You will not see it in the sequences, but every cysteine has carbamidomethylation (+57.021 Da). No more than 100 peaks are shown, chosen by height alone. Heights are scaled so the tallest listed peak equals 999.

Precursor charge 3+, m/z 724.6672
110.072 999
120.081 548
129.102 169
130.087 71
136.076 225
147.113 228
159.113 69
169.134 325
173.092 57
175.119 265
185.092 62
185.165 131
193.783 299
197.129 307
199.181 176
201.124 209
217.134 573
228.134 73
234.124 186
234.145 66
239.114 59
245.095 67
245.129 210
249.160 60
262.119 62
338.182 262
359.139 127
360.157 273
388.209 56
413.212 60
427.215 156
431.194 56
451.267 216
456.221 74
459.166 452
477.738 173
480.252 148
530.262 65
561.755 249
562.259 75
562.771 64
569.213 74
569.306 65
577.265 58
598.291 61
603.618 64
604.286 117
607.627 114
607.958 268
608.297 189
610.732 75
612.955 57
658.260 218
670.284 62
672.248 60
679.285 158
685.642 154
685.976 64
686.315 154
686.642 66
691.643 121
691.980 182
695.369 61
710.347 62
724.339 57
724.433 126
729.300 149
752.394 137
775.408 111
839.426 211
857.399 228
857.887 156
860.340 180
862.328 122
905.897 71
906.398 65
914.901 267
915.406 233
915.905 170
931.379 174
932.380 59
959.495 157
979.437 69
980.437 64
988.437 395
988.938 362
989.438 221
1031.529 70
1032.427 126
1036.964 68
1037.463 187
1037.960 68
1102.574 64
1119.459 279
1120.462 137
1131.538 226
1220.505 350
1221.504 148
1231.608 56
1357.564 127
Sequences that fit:
1. VPFDAATLHTSTAMAAQHGMD, 0.99
Modifications: none | Chemical formula: C92H142N26O31S2 | Intensity explained: 46% | Species: Homo sapiens | Stretches of unproven order: D4-A5, A6-L8, A16-Q17, H18-D21
Labelled peaks:
110.07: immonium H
120.08: immonium F
169.13: a2
197.13: b2
360.16: int PFD
431.19: int PFDA
459.17: y4
530.26: b5
569.21: y5-H2O
658.26: y6
670.28: y13-H2O^2+
679.29: y13^2+
691.64: y20^3+
691.98: y20^3+ iso1
729.30: y7
860.34: y8
905.90: y18-H2O^2+
906.40: y18-H2O^2+ iso1
914.90: y18^2+
915.41: y18^2+ iso1
915.91: y18^2+ iso2
931.38: y9
932.38: y9 iso1
979.44: y19-H2O^2+
988.44: y19^2+
988.94: y19^2+ iso1
989.44: y19^2+ iso2
1032.43: y10
1036.96: y20^2+
1119.46: y11
1120.46: y11 iso1
1220.51: y12
1221.50: y12 iso1
1357.56: y13

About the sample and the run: In terms of species, the sample is from Homo sapiens. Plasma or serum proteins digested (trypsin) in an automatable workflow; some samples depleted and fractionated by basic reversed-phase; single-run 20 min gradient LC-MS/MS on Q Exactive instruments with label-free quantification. Recorded for this sample: extract: depleted plasma, basic reversed-phase peptide fraction; fraction: 1. How were the ions fragmented? By HCD.